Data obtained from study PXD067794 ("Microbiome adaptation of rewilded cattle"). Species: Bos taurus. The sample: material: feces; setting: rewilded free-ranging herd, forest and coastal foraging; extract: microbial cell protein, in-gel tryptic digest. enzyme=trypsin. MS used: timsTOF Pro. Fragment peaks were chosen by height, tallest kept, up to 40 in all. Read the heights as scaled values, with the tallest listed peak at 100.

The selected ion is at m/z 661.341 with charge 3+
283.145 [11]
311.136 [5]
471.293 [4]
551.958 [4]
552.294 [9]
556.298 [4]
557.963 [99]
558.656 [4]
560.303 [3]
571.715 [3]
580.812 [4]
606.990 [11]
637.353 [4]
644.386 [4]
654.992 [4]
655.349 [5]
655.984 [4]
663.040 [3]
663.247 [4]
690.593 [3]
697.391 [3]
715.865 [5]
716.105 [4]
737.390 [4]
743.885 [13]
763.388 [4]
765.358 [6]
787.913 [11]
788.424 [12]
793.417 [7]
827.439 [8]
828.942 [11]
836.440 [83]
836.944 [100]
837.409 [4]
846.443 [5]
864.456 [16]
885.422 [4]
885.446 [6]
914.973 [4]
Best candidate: YFPTQ(deam)ALNFAFKDKYK (prob. 70%)
Fragment matches:
283.15,a(2)
311.14,b(2)
557.96,y(14)^3
580.81,y(9)^2
637.35,y(10)^2
655.35,precursor-H2O^3
737.39,y(12)^2
787.91,y(13)^2
827.44,y(14)-H2O^2
836.44,y(14)^2
836.94,y(14)^2 M+1